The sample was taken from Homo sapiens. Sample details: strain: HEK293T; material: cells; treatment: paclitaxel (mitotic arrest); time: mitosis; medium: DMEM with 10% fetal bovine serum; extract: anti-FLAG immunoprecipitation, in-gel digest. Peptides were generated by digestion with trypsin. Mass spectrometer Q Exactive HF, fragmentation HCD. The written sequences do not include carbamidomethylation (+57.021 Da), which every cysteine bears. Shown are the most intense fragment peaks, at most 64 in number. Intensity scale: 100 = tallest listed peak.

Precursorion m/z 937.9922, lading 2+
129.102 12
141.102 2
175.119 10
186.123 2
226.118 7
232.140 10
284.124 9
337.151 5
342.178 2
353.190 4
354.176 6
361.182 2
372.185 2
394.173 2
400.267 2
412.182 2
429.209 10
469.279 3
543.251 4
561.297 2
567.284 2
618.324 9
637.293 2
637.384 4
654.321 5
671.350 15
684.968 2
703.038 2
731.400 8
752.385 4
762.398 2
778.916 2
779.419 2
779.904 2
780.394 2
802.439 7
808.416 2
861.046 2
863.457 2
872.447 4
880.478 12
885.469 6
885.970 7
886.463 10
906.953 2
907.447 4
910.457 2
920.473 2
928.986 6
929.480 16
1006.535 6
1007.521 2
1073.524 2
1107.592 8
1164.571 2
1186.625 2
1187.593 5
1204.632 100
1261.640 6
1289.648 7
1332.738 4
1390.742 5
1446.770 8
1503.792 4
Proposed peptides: unassigned
Precursor neutral mass: 1873.970 Da